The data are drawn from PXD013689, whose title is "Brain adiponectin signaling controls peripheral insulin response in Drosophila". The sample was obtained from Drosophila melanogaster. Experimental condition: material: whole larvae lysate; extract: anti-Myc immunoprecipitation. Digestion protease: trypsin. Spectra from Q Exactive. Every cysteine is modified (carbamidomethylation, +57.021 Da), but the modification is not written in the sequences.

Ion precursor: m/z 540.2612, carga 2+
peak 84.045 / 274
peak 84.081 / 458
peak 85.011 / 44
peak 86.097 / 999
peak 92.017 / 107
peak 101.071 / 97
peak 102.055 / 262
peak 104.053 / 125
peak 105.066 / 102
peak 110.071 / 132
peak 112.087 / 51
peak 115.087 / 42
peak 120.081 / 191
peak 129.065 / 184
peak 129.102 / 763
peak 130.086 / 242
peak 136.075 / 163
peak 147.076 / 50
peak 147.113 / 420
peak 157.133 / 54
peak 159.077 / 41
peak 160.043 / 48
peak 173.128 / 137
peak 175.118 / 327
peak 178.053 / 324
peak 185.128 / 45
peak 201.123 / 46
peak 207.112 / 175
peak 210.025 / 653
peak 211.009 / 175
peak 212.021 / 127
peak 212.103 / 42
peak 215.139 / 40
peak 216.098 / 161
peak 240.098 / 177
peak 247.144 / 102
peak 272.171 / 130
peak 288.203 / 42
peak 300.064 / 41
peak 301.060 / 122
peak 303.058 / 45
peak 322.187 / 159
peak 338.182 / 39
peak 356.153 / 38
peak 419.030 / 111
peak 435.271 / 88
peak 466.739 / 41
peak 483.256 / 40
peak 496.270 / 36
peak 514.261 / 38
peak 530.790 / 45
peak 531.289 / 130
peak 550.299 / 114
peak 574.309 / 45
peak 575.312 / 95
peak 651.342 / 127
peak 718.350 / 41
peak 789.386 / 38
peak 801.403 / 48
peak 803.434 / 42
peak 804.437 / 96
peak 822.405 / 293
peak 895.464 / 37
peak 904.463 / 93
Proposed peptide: EQGNTDIFR, probability 0.99
Chemical formula: C45H70N14O17
Share of listed intensity explained: 33%
Backbone bonds with an ion: 6 of 8
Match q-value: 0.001
Protein: NAD(+) hydrolase sarm1 (Sarm, Q6IDD9)
Organism: Drosophila melanogaster
Matched peaks:
peak 84.045 / 274 E-H2O immonium
peak 84.081 / 458 ?
peak 85.011 / 44 ?
peak 86.097 / 999 L/I immonium
peak 92.017 / 107 ?
peak 101.071 / 97 Q immonium
peak 102.055 / 262 a(1)
peak 104.053 / 125 ?
peak 105.066 / 102 ?
peak 110.071 / 132 ?
peak 112.087 / 51 R-NH3 immonium
peak 115.087 / 42 ?
peak 120.081 / 191 F immonium
peak 129.065 / 184 ?
peak 129.102 / 763 ?
peak 130.086 / 242 ?
peak 136.075 / 163 ?
peak 147.076 / 50 ?
peak 147.113 / 420 ?
peak 157.133 / 54 ?
peak 159.077 / 41 ?
peak 160.043 / 48 ?
peak 173.128 / 137 ?
peak 175.118 / 327 y(1)
peak 178.053 / 324 ?
peak 185.128 / 45 ?
peak 201.123 / 46 ?
peak 207.112 / 175 ?
peak 210.025 / 653 ?
peak 211.009 / 175 ?
peak 212.021 / 127 ?
peak 212.103 / 42 ?
peak 215.139 / 40 ?
peak 216.098 / 161 ?
peak 240.098 / 177 b(2)-H2O
peak 247.144 / 102 ?
peak 272.171 / 130 ?
peak 288.203 / 42 ?
peak 300.064 / 41 ?
peak 301.060 / 122 ?
peak 303.058 / 45 ?
peak 322.187 / 159 y(2)
peak 338.182 / 39 ?
peak 356.153 / 38 ?
peak 419.030 / 111 ?
peak 435.271 / 88 y(3)
peak 466.739 / 41 y(8)-H2O++
peak 483.256 / 40 ?
peak 496.270 / 36 ?
peak 514.261 / 38 ?
peak 530.790 / 45 ?
peak 531.289 / 130 ?
peak 550.299 / 114 y(4)
peak 574.309 / 45 ?
peak 575.312 / 95 ?
peak 651.342 / 127 y(5)
peak 718.350 / 41 ?
peak 789.386 / 38 ?
peak 801.403 / 48 ?
peak 803.434 / 42 ?
peak 804.437 / 96 ?
peak 822.405 / 293 y(7)
peak 895.464 / 37 ?
peak 904.463 / 93 ?